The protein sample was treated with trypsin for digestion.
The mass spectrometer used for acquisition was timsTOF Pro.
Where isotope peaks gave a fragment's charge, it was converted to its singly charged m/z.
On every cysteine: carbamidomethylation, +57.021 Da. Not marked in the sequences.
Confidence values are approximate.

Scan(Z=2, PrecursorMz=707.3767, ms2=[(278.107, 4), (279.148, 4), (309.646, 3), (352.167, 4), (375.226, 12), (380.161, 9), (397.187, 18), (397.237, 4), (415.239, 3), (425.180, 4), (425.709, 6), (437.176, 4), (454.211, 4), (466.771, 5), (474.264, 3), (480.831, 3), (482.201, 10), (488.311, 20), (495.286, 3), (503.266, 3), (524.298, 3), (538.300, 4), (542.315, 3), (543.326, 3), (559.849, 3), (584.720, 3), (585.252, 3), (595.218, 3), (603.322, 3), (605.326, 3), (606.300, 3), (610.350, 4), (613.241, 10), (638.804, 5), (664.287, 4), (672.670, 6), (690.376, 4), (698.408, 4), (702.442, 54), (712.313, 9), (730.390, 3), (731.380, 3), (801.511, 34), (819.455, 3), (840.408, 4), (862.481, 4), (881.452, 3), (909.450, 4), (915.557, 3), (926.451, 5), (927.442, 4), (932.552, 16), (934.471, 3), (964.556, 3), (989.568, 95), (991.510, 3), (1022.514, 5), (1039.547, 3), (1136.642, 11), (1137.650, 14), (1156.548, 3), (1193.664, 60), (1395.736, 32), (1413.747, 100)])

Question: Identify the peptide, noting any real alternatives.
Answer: GYGFGMVK[+86.0368]IDLK 0.90

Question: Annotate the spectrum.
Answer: [(375.226, "y3"), (397.187, "a4"), (425.180, "b4"), (454.211, "a5"), (466.771, "y7^2"), (482.201, "b5"), (488.311, "y4"), (495.286, "y8^2"), (585.252, "a6"), (613.241, "b6"), (702.442, "y5"), (712.313, "b7"), (801.511, "y6"), (926.451, "b8"), (932.552, "y7"), (989.568, "y8"), (1022.514, "b9-17"), (1039.547, "b9"), (1136.642, "y9"), (1137.650, "y9+i"), (1193.664, "y10"), (1413.747, "prec")]

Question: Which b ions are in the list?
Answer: b4, b5, b6, b7, b8 and b9.

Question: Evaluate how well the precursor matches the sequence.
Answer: m/z calculated: 707.3760. Resulting error: +1.0 ppm.